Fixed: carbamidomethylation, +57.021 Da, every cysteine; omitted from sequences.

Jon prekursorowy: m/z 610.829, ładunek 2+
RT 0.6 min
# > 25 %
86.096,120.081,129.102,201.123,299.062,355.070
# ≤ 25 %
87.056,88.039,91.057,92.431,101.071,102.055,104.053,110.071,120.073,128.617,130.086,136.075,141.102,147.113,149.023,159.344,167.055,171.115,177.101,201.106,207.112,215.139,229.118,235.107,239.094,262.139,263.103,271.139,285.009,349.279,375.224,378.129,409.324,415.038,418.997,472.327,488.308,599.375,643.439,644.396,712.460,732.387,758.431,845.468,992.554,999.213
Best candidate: DIFSNGVLLDK - 0.99
Modifications: none; Elemental formula: C55H89N13O18; Taxon: Helicobacter pylori
Peaks accounted for:
| m/z | ion |
|---|---|
| 201.123 | a2 |
| 120.081 | imm. F |
| 86.096 | imm. L/I |
| 129.102 | y1-H2O |
| 229.118 | b2 |
| 235.107 | internal FS |
| 845.468 | y8 |
| 488.308 | y4 |
| 262.139 | y2 |
| 147.113 | y1 |
| 644.396 | y6 |
| 207.112 | internal FS-CO |
| 130.086 | y1-NH3 |
| 87.056 | imm. N |
| 88.039 | a1 |
| 375.224 | y3 |
| 271.139 | internal NGV |

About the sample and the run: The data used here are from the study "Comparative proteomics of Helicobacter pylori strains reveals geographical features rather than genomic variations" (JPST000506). The sample: organism: Helicobacter pylori. Peptides were produced with trypsin as the protease.